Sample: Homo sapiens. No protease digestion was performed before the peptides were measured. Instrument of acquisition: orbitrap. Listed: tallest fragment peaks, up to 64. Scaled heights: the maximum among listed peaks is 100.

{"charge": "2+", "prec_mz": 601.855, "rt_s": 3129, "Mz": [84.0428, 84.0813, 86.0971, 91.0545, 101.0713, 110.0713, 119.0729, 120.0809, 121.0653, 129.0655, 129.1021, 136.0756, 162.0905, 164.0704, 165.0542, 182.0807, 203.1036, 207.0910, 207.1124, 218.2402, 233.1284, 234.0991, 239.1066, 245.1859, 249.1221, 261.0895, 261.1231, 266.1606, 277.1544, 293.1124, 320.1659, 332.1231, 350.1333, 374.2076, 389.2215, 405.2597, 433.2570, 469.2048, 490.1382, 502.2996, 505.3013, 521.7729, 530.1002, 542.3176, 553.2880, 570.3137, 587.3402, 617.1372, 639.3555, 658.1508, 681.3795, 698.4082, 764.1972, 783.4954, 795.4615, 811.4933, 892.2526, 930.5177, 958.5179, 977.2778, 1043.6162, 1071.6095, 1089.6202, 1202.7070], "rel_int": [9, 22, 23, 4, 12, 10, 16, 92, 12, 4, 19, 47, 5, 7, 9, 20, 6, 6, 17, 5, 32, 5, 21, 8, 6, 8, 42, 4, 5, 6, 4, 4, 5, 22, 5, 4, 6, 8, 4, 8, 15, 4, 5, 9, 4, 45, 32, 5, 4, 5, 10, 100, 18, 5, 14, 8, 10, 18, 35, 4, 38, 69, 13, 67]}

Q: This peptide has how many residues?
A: 9 residues long.

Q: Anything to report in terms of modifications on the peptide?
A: Negative.

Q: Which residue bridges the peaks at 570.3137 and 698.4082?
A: The interval measures 128.0945 and matches lysine (K), residue mass 128.0950.

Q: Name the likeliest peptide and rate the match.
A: RYLHKPYLI [very strong, 99%]

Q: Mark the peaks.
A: {"imm(K-NH3)": 84.08, "imm(L/I)": 86.10, "imm(H)": 110.07, "imm(Y)": 136.08, "y2": 245.19, "int(PYL)": 374.21, "a3": 405.26, "b3": 433.26, "int(KPYL)": 502.30, "y4": 505.30, "a4": 542.32, "b4-NH3": 553.29, "b4": 570.31, "b5-NH3": 681.38, "b5": 698.41, "b6": 795.46, "b7": 958.52, "a8": 1043.62, "b8": 1071.61, "prec": 1202.71}